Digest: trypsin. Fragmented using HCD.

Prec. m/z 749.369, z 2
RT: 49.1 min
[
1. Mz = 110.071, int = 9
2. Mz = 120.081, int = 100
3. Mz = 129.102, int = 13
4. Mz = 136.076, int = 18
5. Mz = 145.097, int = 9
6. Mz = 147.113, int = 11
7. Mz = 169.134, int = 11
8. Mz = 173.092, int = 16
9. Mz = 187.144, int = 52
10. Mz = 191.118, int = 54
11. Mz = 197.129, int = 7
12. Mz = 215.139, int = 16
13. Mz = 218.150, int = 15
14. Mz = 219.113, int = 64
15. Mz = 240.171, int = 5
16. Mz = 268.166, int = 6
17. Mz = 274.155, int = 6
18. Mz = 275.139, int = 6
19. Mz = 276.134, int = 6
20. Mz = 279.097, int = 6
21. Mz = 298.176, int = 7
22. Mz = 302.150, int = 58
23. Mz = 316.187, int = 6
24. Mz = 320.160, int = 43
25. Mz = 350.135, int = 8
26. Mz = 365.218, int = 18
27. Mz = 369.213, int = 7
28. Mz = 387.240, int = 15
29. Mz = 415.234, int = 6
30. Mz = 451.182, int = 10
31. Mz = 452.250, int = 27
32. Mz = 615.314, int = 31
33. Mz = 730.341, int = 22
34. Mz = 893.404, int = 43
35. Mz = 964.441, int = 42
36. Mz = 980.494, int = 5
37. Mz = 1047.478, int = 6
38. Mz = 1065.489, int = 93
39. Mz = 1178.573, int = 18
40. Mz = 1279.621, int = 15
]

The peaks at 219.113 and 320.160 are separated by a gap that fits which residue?
Measured gap 101.047 versus residue mass 101.048: a match to threonine (T).

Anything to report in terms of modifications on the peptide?
No reportable modification.

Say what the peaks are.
{"y1": 147.11, "y2": 218.15, "y3": 365.22, "y4": 452.25, "y5": 615.31, "y6": 730.34, "y7": 893.40, "y8": 964.44, "y9": 1065.49, "y10": 1178.57, "y11": 1279.62, "b2": 219.11, "b3": 320.16, "y1-18": 129.10, "y9-18": 1047.48, "b3-18": 302.15, "b4-18": 415.23, "a2": 191.12, "AT-28 internal": 145.10, "AT internal": 173.09, "TI-28 internal": 187.14, "TI-18 internal": 197.13, "TI internal": 215.14, "YD internal": 279.10, "TIT-18 internal": 298.18, "TIT internal": 316.19, "AYD internal": 350.14, "TAYD internal": 451.18, "F immonium": 120.08, "Y immonium": 136.08}

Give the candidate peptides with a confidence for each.
FATITAYDYSFAK - firm, 99%